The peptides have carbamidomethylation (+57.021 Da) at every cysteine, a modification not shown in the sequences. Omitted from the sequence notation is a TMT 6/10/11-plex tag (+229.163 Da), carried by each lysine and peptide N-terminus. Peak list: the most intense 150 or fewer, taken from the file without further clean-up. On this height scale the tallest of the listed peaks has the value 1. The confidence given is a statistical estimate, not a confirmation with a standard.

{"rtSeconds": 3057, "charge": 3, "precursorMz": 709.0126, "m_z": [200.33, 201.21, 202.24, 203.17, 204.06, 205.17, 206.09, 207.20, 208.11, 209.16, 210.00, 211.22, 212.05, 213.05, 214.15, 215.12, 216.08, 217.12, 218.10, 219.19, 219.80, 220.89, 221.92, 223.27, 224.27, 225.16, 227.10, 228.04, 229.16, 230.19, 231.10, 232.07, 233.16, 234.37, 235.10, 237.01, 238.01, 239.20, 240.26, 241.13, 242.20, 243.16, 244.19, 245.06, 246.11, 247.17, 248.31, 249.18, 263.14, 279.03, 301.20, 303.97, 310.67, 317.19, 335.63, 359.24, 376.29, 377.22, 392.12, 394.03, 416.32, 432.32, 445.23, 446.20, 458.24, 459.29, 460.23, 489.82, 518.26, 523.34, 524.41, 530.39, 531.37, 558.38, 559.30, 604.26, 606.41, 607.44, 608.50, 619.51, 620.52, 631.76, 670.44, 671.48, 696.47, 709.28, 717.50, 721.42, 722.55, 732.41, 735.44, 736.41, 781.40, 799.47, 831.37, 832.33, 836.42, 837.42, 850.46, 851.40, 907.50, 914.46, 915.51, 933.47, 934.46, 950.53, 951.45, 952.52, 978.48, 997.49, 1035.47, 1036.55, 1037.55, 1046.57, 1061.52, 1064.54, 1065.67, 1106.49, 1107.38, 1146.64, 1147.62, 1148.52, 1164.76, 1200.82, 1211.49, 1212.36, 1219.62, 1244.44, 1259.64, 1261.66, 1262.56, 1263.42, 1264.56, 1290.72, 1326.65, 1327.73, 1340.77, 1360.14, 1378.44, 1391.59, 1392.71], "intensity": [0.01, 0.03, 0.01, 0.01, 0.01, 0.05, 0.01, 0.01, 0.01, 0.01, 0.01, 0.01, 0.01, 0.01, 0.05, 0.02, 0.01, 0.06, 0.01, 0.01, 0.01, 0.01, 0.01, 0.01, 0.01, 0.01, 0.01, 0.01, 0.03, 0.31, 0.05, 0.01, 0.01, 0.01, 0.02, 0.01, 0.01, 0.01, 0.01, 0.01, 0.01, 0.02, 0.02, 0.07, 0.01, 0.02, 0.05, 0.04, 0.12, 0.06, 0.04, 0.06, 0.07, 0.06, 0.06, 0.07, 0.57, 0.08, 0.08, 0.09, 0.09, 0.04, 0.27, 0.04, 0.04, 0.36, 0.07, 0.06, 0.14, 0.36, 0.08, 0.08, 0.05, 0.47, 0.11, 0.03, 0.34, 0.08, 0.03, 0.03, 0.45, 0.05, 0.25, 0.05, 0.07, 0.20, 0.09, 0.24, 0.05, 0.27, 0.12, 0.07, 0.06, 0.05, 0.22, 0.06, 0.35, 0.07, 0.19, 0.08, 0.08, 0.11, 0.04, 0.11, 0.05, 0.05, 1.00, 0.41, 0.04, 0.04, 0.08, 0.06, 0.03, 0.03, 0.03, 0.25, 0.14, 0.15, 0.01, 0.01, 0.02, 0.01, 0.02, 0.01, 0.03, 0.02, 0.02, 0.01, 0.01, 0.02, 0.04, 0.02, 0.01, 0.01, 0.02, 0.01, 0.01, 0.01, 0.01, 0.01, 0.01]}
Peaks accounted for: 376.29 -> y1; 523.34 -> y2; 670.44 -> y3; 799.47 -> y4; 914.46 -> y5; 1061.52 -> y6; 317.19 -> b1; 445.23 -> b2; 558.38 -> b3; 721.42 -> b4; 836.42 -> b5; 951.45 -> b6; 1064.54 -> b7; 1211.49 -> b8; 606.41 -> b8^2; 1326.65 -> b9; 359.24 -> y1-NH3; 781.40 -> y4-H2O; 933.47 -> b6-H2O; 1046.57 -> b7-H2O; 530.39 -> a3; 377.22 -> y1 M+1; 446.20 -> b2 M+1; 524.41 -> y2 M+1; 559.30 -> b3 M+1; 671.48 -> y3 M+1; 722.55 -> b4 M+1; 837.42 -> b5 M+1; 915.51 -> y5 M+1; 952.52 -> b6 M+1; 1065.67 -> b7 M+1; 1212.36 -> b8 M+1; 1327.73 -> b9 M+1
Suggested sequence: SQLYDDLM[Oxidation]DEFM[Oxidation]K
Reliability: 99%
Theoretical neutral mass: 2124.0161 Da
Precursor error: -0.1 ppm
Matched intensity: 52%
Backbone bonds with an ion: 12 of 12
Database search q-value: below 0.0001
From protein: NAD-dependent malic enzyme, mitochondrial (Me2, Q99KE1)
Species: Mus musculus
Measured neutral mass: 2124.016 Da
Order taken from the database: none

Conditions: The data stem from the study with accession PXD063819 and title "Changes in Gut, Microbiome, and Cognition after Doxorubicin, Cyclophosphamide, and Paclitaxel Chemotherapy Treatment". Species: Mus musculus. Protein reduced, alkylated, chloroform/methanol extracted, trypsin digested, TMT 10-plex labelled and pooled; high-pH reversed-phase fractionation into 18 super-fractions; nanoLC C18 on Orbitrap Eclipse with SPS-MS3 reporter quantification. Cleavage enzyme: trypsin. MS used: Orbitrap Eclipse. MS2 resolution: low (0.5 m/z tolerance).